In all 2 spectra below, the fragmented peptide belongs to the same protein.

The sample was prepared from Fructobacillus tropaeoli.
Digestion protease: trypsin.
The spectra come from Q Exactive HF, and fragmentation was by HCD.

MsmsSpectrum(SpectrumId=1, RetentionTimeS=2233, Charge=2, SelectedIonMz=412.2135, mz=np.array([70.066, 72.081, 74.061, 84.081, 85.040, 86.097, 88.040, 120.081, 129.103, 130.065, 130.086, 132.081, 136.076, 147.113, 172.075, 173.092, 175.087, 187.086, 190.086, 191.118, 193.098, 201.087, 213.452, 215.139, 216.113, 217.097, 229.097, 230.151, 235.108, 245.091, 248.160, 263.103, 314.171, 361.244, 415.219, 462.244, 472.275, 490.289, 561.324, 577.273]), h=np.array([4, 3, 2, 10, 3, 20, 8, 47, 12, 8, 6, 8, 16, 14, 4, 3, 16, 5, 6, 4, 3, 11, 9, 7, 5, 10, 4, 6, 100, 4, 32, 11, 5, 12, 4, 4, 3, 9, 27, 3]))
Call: DFAEITK - 0.99
Interpreted peaks:
imm T	74.061
imm K-NH3	84.081
imm L/I	86.097
a1	88.040
imm F	120.081
y1-H2O	129.103
y1-NH3	130.086
y1	147.113
int AE-CO	173.092
int AE	201.087
int IT	215.139
y2-H2O	230.151
a2	235.108
b2-H2O	245.091
y2	248.160
b2	263.103
int AEI	314.171
y3	361.244
int AEIT	415.219
y4-H2O	472.275
y4	490.289
y5	561.324

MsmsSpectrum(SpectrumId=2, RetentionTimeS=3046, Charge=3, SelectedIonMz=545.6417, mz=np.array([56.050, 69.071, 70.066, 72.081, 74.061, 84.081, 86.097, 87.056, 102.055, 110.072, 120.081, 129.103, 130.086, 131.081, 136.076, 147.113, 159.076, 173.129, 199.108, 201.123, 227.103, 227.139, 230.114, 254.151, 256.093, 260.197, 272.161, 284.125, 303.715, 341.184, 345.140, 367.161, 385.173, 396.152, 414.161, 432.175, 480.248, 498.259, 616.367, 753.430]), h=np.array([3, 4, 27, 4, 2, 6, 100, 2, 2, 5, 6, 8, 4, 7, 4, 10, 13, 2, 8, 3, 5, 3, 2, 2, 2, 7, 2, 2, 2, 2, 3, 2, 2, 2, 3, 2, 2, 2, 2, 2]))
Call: SAIPEGTLIHNIELK - 0.99
Interpreted peaks:
imm P	70.066
y1++	74.061
imm K-NH3	84.081
imm L/I	86.097
imm N	87.056
imm E	102.055
imm H	110.072
y1-H2O	129.103
y1-NH3	130.086
a2	131.081
y1	147.113
b2	159.076
int PE-CO	199.108
int PE	227.103
b3-H2O	254.151
y2	260.197
b3	272.161
int PEG	284.125
int PEGT	385.173
b5-H2O	480.248
b5	498.259
y5	616.367
y6	753.430

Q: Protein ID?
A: Large ribosomal subunit protein uL2 (rplB, A0A3F3HFL8).

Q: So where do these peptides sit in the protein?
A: DFAEITK (20-26), SAIPEGTLIHNIELK (133-147).

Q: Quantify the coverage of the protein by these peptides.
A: 22 of the 277 residues, or 8%.